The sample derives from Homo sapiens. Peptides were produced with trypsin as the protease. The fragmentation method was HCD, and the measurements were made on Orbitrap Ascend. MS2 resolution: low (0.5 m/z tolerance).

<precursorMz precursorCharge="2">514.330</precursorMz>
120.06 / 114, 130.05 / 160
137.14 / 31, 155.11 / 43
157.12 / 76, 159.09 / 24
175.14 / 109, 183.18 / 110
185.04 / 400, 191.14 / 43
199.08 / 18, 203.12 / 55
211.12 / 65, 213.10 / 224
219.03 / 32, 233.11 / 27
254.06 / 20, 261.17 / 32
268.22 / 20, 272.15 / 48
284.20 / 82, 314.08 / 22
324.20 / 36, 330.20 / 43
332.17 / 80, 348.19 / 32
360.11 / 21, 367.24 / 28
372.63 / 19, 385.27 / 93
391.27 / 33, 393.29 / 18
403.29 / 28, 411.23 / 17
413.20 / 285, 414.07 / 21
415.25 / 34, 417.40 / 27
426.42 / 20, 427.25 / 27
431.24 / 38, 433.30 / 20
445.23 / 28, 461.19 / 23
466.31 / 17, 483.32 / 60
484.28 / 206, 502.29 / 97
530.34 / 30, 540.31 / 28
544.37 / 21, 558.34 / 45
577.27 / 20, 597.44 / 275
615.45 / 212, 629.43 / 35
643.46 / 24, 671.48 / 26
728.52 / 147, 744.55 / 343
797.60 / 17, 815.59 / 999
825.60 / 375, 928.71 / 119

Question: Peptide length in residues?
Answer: The peptide is 9 residues long.

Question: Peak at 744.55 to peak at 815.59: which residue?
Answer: The residue matching the gap of 71.04 is alanine (A), residue mass 71.04.

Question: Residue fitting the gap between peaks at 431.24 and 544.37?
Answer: Here the gap is 113.13, a match for leucine or isoleucine (L/I) with its residue mass of 113.08.

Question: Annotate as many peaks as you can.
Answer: 185.04 (y1 +R[Label:13C(6)15N(4)]) | 272.15 (y2 +S) | 385.27 (y3 +L) | 484.28 (y4 +V) | 597.44 (y5 +L) | 744.55 (y6 +F) | 815.59 (y7 +A) | 928.71 (y8 +L) | 213.10 (b2 +VL) | 284.20 (b3 +A) | 431.24 (b4 +F) | 544.37 (b5 +L) | 643.46 (b6 +V) | 367.24 (y3-H2O) | 466.31 (y4-H2O) | 413.20 (b4-H2O) | 825.60 (b8-H2O) | 403.29 (a4) | 615.45 (a6) | 728.52 (a7) | 120.06 (imm(F)) | 414.07 (b4-H2O+i)

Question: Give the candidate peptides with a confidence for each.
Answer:
1. VLAFLVLSR[Label:13C(6)15N(4)] (prob. 99%)